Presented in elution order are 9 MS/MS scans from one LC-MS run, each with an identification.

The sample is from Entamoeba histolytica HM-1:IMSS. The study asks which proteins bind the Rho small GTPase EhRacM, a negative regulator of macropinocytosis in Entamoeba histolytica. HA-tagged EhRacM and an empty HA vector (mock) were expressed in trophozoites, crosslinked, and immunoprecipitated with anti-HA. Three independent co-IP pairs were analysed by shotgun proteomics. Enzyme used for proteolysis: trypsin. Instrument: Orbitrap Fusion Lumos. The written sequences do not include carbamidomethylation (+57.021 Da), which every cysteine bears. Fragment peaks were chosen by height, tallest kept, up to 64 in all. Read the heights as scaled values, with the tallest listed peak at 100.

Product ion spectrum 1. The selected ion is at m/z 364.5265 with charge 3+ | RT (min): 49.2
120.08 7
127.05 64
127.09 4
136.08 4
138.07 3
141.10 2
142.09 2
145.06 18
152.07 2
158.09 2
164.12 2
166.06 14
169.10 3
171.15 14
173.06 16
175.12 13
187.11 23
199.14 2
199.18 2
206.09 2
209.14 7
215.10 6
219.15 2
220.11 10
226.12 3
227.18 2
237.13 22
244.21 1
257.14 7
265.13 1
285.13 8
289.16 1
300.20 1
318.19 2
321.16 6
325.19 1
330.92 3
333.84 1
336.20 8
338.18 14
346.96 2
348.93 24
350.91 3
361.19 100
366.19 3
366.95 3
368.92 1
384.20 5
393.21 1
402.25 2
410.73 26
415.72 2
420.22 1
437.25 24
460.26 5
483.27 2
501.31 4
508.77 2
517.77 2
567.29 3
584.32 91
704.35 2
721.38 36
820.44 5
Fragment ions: 175.12 = y_1, 338.18 = y_2, 437.25 = y_3, 584.32 = y_4, 721.38 = y_5, 361.19 = y_5^2, 820.44 = y_6, 410.73 = y_6^2, 460.26 = y_7^2, 517.77 = y_8^2, 173.06 = b_2, 158.09 = y_1-NH3, 321.16 = y_2-NH3, 420.22 = y_3-NH3, 567.29 = y_4-NH3, 704.35 = y_5-NH3, 508.77 = y_8-H2O^2, 145.06 = a_2, 171.15 = int VV-CO, 187.11 = int DV-CO, 199.14 = int VV, 209.14 = int VH-CO, 215.10 = int DV, 237.13 = int VH, 257.14 = int HF-CO, 285.13 = int HF, 336.20 = int VVH, 384.20 = int VHF, 483.27 = int VVHF, 120.08 = imm. F, 136.08 = imm. Y
Best match: GDVVHFVYR 0.99
Precursor error: +1.5 ppm
Precursor neutral mass: 1090.558 Da
Order taken from the database: none

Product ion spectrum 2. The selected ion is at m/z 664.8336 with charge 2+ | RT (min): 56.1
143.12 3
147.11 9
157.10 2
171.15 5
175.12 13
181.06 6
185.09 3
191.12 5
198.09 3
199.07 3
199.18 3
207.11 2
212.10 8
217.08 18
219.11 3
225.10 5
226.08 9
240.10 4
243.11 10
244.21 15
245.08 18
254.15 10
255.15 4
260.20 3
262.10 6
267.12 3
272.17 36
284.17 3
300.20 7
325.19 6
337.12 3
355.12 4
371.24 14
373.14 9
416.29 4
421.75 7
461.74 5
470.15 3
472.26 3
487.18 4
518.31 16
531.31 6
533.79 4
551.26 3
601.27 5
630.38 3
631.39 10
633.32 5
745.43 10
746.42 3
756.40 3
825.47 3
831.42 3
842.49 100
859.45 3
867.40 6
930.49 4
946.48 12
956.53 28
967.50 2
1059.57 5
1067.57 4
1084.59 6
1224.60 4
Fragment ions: 175.12 = y_1, 272.17 = y_2, 371.24 = y_3, 518.31 = y_4, 631.39 = y_5, 745.43 = y_6, 842.49 = y_7, 421.75 = y_7^2, 956.53 = y_8, 1084.59 = y_9, 245.08 = b_2, 373.14 = b_3, 487.18 = b_4, 255.15 = y_2-NH3, 825.47 = y_7-NH3, 1067.57 = y_9-NH3, 355.12 = b_3-H2O, 470.15 = b_4-NH3, 217.08 = a_2, 212.10 = int NP, 243.11 = int QN, 325.19 = int PNL, 472.26 = int PNLF
Best match: DEQNPNLFVPR 0.99
Precursor error: +0.4 ppm
Precursor neutral mass: 1327.653 Da
Order taken from the database: D1-E2

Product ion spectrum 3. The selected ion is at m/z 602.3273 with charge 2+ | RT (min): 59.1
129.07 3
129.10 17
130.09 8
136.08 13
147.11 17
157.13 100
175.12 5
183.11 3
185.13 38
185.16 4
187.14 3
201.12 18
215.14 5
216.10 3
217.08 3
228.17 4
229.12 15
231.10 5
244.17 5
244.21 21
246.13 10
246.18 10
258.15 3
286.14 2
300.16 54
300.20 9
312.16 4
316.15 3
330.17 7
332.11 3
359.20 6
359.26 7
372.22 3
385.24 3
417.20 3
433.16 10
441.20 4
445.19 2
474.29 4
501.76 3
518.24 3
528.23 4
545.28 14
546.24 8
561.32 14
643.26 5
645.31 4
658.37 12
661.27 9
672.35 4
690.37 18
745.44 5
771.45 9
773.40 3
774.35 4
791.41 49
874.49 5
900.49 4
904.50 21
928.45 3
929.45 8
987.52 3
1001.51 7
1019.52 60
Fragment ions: 147.11 = y_1, 246.18 = y_2, 359.26 = y_3, 474.29 = y_4, 561.32 = y_5, 690.37 = y_6, 791.41 = y_7, 904.50 = y_8, 1019.52 = y_9, 185.13 = b_2, 300.16 = b_3, 129.10 = y_1-H2O, 130.09 = y_1-NH3, 228.17 = y_2-H2O, 672.35 = y_6-H2O, 773.40 = y_7-H2O, 1001.51 = y_9-H2O, 157.13 = a_2, 187.14 = int LT-CO, 201.12 = int LD-CO, 215.14 = int LT, 217.08 = int ES, 229.12 = int LD, 231.10 = int TE, 312.16 = int DLT-H2O, 316.15 = int SDI, 330.17 = int DLT, 332.11 = int ESD, 433.16 = int TESD, 445.19 = int ESDI
Best match: ALDLTESDIVK 0.99
Precursor error: +0.5 ppm
Precursor neutral mass: 1202.640 Da
Order taken from the database: A1-L2

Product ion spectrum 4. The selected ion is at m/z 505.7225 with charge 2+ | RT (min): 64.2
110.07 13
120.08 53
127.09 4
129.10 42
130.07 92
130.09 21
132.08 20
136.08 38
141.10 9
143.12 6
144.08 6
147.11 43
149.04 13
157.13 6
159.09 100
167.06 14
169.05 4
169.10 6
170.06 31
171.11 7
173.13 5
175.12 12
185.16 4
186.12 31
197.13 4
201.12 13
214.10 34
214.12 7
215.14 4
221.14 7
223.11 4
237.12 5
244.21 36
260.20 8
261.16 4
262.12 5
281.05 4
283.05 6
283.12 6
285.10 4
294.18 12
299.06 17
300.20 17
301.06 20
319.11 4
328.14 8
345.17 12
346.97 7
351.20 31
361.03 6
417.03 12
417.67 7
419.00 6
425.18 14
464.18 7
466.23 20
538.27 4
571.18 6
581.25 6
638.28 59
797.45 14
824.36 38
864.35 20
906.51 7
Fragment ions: 147.11 = y_1, 294.18 = y_2, 351.20 = y_3, 466.23 = y_4, 581.25 = y_5, 638.28 = y_6, 824.36 = y_7, 129.10 = y_1-H2O, 130.09 = y_1-NH3, 345.17 = a_2, 120.08 = imm. F, 159.09 = imm. W
Best match: WWGDDGFK 0.99
Precursor error: +1.1 ppm
Precursor neutral mass: 1009.430 Da
Order taken from the database: none

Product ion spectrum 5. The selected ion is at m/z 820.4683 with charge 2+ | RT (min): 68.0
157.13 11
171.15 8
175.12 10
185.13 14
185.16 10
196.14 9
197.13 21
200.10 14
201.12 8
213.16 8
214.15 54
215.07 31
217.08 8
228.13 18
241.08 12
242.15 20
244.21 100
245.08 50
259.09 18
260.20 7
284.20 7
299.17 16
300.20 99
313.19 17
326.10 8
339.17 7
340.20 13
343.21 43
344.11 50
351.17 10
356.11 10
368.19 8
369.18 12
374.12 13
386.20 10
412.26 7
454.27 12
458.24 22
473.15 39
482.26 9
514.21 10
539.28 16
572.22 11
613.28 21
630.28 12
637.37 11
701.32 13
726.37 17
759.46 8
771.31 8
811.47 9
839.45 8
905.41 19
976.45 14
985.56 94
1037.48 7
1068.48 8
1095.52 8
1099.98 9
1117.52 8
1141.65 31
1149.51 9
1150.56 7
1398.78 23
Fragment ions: 260.20 = y_2, 759.46 = y_7, 985.56 = y_9, 1141.65 = y_11, 1398.78 = y_14, 242.15 = b_2, 386.20 = b_4, 368.19 = b_4-H2O, 369.18 = b_4-NH3, 482.26 = b_5-NH3, 539.28 = b_6-NH3, 637.37 = b_7-H2O, 214.15 = a_2, 811.47 = precursor-H2O^2, 228.13 = int GIG, 514.21 = int PEGTE, 613.28 = int PEGTEV
Best match: QISGIGVPEGTEVILK 0.90
Precursor error: +1.7 ppm
Precursor neutral mass: 1638.922 Da
Order taken from the database: Q1-I2, S3-G4, G6-V7, P8-E9, G10-I14, L15-K16

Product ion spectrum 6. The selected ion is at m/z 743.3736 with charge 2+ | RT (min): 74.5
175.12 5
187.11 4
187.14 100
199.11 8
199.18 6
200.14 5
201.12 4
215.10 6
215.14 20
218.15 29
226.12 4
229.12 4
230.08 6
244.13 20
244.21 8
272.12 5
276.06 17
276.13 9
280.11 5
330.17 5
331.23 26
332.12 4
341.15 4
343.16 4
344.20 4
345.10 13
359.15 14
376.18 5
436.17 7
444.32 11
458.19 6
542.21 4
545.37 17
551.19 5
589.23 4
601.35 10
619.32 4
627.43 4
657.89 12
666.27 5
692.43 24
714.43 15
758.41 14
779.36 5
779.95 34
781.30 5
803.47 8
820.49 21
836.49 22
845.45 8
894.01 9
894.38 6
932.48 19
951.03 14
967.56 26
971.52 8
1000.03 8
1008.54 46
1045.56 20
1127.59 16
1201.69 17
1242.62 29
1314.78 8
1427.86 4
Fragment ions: 218.15 = y_2, 331.23 = y_3, 444.32 = y_4, 545.37 = y_5, 692.43 = y_6, 820.49 = y_7, 967.56 = y_8, 1127.59 = y_9, 1242.62 = y_10, 244.13 = b_3, 359.15 = b_4, 200.14 = y_2-H2O, 201.12 = y_2-NH3, 803.47 = y_7-NH3, 226.12 = b_3-H2O, 341.15 = b_4-H2O, 272.12 = int GVD, 436.17 = int CFQ, 551.19 = int DCFQ
Best match: SGVDCFQFTILAK 0.99
Precursor error: -0.5 ppm
Precursor neutral mass: 1484.733 Da
Order taken from the database: S1-V3, A12-K13

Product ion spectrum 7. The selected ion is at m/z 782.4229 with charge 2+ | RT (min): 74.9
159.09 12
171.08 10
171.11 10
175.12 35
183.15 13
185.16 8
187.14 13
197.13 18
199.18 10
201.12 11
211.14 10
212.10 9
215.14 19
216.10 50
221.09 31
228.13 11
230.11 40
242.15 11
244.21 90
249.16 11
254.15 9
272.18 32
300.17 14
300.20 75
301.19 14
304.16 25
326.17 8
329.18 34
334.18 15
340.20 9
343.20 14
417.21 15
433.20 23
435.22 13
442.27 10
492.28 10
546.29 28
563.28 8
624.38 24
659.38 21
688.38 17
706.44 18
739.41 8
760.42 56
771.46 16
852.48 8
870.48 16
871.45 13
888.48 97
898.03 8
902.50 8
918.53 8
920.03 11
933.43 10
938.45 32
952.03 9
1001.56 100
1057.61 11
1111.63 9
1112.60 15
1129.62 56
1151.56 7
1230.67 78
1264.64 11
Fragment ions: 175.12 = y_1, 304.16 = y_2, 433.20 = y_3, 546.29 = y_4, 659.38 = y_5, 760.42 = y_6, 888.48 = y_7, 1001.56 = y_8, 1129.62 = y_9, 1230.67 = y_10, 221.09 = b_2, 334.18 = b_3, 435.22 = b_4, 563.28 = b_5, 871.45 = y_7-NH3, 492.28 = y_8-H2O^2, 1112.60 = y_9-NH3, 417.21 = b_4-H2O, 171.11 = int GI, 187.14 = int IT-CO, 197.13 = int IT-H2O, 212.10 = int TQ-H2O, 215.14 = int IT, 230.11 = int TQ, 242.15 = int QL, 343.20 = int ITQ
Best match: YGITQLQTIIEER 0.99
Precursor error: +0.5 ppm
Precursor neutral mass: 1562.831 Da
Order taken from the database: Y1-G2

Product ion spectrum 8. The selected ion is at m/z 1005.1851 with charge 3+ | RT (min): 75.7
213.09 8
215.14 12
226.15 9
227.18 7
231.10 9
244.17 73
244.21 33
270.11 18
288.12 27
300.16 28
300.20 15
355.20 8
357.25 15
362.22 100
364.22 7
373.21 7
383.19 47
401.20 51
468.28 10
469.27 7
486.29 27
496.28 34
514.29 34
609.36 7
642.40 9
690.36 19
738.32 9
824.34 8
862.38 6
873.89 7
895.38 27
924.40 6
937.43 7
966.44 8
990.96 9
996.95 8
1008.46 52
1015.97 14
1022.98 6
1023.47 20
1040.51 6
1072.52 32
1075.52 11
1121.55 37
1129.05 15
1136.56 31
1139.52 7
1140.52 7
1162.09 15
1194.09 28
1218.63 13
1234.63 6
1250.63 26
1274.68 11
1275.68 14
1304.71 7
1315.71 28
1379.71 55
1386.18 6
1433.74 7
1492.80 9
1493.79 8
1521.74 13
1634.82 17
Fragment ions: 244.17 = y_2, 357.25 = y_3, 642.40 = y_5, 468.28 = y_8^2, 1379.71 = y_12, 690.36 = y_12^2, 1492.80 = y_13, 1194.09 = y_21^2, 1250.63 = y_22^2, 300.16 = b_3, 401.20 = b_4, 514.29 = b_5, 1521.74 = b_14, 1634.82 = b_15, 226.15 = y_2-H2O, 1315.71 = y_12-CH4SO, 1162.09 = y_21-CH4SO^2, 1218.63 = y_22-CH4SO^2, 383.19 = b_4-H2O, 496.28 = b_5-H2O, 609.36 = b_6-H2O, 373.21 = a_4, 486.29 = a_5, 270.11 = int GET-H2O, 288.12 = int GET
Best match: IGETIIGEEEIEHAIPAEM[Oxidation]GHVWVIPK 0.90
Precursor error: +2.3 ppm
Precursor neutral mass: 3012.533 Da
Order taken from the database: I1-E3, G7-A14, P16-M19, G20-V22, W23-V24, P26-K27

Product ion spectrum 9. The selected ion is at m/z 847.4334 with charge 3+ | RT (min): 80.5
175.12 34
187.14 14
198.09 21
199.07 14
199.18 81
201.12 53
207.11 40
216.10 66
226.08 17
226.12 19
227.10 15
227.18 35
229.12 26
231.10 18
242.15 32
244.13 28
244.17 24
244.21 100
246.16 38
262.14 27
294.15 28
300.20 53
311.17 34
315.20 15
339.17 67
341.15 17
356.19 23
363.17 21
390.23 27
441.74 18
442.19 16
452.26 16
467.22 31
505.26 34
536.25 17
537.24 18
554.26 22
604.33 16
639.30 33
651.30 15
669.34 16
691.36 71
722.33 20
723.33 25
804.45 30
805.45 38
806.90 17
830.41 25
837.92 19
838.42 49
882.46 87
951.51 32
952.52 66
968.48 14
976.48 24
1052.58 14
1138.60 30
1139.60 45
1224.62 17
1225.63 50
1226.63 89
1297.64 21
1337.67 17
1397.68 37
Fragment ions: 244.17 = y_2, 315.20 = y_3, 452.26 = y_4, 882.46 = y_7, 441.74 = y_7^2, 1397.68 = y_12, 976.48 = y_17^2, 227.18 = b_2, 1226.63 = b_11-H2O, 199.18 = a_2, 341.15 = int PEN, 363.17 = int TNF, 442.19 = int PENT, 639.30 = int PFWHA
Best match: LITNFPENTITDEGIPFWHAPK 0.90
Precursor error: +1.4 ppm
Precursor neutral mass: 2539.278 Da
Order taken from the database: T3-F5, P6-I10, T11-I15, P16-W18, P21-K22